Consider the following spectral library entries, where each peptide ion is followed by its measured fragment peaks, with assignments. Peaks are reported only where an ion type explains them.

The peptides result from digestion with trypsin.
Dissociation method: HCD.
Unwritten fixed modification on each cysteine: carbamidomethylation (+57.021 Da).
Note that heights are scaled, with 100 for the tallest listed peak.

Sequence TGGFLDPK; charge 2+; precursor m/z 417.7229
120.081:45.5% (F immonium)
129.102:39.6% (y1-H2O)
130.086:13.3% (y1-NH3)
131.081:13.6% (a2)
141.066:2.5% (b2-H2O)
147.113:27.3% (y1)
159.076:19.3% (b2)
205.096:2.9% (int(GF))
216.098:12.9% (b3)
226.155:12.8% (y2-H2O)
244.165:100.0% (y2)
262.119:2.4% (int(GGF))
376.186:3.4% (int(FLD))
472.271:3.2% (y4)
573.265:3.8% (b6-H2O)
676.365:16.4% (y6)
733.387:17.7% (y7)
Assignment confidence: high, 99%

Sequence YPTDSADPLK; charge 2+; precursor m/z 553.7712
129.102:53.2% (y1-H2O)
130.086:15.5% (y1-NH3)
136.076:63.1% (Y immonium)
147.112:53.0% (y1)
189.087:9.3% (int(TD-CO))
217.081:9.2% (int(TD))
233.128:36.8% (a2)
261.124:15.5% (b2)
357.249:100.0% (y3)
472.240:57.1% (y9^2+)
543.305:8.5% (y5)
587.226:14.2% (int(PTDSAD))
630.345:13.5% (y6)
745.371:44.0% (y7)
750.285:14.4% (b7)
846.416:69.0% (y8)
943.462:11.0% (y9)
Assignment confidence: high, 99%